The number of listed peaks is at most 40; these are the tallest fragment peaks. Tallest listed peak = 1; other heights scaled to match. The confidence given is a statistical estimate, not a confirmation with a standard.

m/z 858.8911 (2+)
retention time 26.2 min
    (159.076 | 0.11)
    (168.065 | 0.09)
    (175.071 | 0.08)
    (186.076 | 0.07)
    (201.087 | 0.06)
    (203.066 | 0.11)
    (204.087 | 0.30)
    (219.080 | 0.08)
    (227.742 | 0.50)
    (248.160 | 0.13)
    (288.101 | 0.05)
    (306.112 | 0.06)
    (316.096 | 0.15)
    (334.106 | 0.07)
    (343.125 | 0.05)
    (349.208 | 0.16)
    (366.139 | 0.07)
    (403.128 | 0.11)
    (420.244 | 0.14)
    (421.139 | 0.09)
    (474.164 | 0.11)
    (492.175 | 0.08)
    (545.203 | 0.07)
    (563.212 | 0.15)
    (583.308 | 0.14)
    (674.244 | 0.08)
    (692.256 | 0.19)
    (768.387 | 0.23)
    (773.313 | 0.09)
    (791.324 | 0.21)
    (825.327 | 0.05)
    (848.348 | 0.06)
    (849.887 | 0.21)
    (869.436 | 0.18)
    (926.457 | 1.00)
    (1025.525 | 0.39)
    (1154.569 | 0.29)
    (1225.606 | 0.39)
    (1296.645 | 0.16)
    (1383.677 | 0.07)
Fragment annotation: 248.160 y2; 349.208 y3; 420.244 y4; 583.308 y5; 768.387 y7; 869.436 y8; 926.457 y9; 1025.525 y10; 1154.569 y11; 1225.606 y12; 1296.645 y13; 1383.677 y14; 203.066 b2; 334.106 b3; 421.139 b4; 492.175 b5; 563.212 b6; 692.256 b7; 791.324 b8; 848.348 b9; 316.096 b3-H2O; 403.128 b4-H2O; 474.164 b5-H2O; 545.203 b6-H2O; 674.244 b7-H2O; 773.313 b8-H2O; 175.071 a2; 306.112 a3; 849.887 p-H2O^2+; 159.076 SA internal; 201.087 AE internal; 219.080 SM internal
Candidates:
1) DSMSAAEVGTGQYATTK | firm
Formula: C70H113N19O29S | Monoisotopic mass: 1715.7672 Da | Precursor mass error: +0.2 ppm | Precursor neutral mass: 1715.768 Da | Stretches of unproven order: D1-S2, G11-Q12, T16-K17

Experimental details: The digestion used trypsin. Frag. method: HCD.